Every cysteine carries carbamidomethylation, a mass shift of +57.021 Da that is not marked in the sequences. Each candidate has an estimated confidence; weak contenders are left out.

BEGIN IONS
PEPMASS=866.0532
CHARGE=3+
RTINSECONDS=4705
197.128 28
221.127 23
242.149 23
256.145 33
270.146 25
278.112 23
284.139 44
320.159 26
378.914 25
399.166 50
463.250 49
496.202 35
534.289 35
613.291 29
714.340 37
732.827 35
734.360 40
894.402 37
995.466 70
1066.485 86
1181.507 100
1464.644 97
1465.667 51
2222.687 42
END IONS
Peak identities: y5 (463.250) | y6 (534.289) | y8 (734.360) | y9 (894.402) | y10 (995.466) | y11 (1066.485) | y12 (1181.507) | y14 (1464.644) | y14++ (732.827) | b6 (613.291) | b7 (714.340) | b5-H2O (496.202) | int(PW-CO) (256.145) | int(PTA) (270.146) | int(PW) (284.139) | int(TFA) (320.159) | int(PWD) (399.166)
Sequences that fit:
  EDPTAVTFAAEPWDATCEAAGTGTK | high, 90%
Modifications: only the fixed ones | Chemical formula: C111H166N28O42S | Calculated monoisotopic mass: 2595.1435 Da | Mass error: -2.2 ppm | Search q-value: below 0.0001 | Neutral mass: 2595.138 Da | Order taken from the database: E1-V6, F8-E11, P12-W13, E18-A19, G21-K25

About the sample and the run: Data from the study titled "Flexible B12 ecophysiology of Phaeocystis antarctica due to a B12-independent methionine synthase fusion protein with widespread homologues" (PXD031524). Sample origin: Phaeocystis antarctica. The protease used was trypsin. Mass spectrometer used: Q Exactive.